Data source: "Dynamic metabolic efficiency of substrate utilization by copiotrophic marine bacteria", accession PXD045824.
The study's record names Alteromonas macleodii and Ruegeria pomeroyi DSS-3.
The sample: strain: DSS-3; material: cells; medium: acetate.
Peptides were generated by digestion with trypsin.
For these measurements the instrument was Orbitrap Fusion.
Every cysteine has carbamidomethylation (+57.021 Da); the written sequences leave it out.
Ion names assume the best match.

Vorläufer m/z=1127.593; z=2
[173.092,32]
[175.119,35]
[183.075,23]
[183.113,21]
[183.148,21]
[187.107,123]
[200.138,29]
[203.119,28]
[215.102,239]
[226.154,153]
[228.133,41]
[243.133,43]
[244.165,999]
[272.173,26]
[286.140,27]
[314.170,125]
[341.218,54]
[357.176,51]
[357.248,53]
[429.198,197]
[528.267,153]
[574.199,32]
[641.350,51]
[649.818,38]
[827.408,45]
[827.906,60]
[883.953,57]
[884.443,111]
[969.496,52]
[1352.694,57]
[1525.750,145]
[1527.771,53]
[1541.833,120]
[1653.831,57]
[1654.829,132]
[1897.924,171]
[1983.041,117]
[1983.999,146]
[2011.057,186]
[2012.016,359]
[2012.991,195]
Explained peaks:
y2: 244.165
y3: 357.248
b2: 215.102
b3: 314.170
b4: 429.198
b5: 528.267
b6: 641.350
b9: 969.496
b14: 1525.750
b15: 1653.831
b15++: 827.408
b16++: 883.953
b17: 1897.924
y2-H2O: 226.154
a2: 187.107
LE internal: 243.133
LDQ internal: 357.176
b15++ 13C: 827.906
Proposed sequence: DVVDVLEQAGDRLDQIMIPK (secure)
Modified residues: none
Elemental formula: C97H164N26O33S
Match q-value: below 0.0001
Protein: L-malyl-CoA/beta-methylmalyl-CoA lyase (mclA, Q5LMF5)
Precursor neutral mass: 2253.171 Da